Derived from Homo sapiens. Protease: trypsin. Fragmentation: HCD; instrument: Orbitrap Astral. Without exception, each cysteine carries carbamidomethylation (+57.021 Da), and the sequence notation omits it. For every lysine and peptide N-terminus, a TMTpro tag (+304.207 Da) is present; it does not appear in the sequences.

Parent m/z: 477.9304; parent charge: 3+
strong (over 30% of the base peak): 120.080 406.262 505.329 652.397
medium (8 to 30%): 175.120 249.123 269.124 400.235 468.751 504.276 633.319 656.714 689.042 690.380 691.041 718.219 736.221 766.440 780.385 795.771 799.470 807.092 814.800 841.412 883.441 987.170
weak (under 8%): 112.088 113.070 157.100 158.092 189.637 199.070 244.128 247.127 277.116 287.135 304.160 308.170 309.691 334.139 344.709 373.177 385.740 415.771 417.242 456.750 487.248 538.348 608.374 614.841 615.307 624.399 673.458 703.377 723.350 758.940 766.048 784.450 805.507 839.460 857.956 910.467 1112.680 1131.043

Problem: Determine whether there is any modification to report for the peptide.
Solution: Nope.

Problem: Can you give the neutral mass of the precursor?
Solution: First m/z − 1.00728, then × 3: 1430.769 Da.

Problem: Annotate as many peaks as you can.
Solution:
175.120: y1
304.160: y2
417.242: y3
504.276: y4
633.319: y5
780.385: y6
406.262: b1
505.329: b2
652.397: b3
799.470: b4
158.092: y1-17
287.135: y2-17
487.248: y4-17
244.128: y4-17(2+)
615.307: y5-18
624.399: a3
249.123: internal FE-28
277.116: internal FE
112.088: Imm-R-17
120.080: Imm-F

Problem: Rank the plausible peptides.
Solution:
#1 TVFFESLER, probability 99%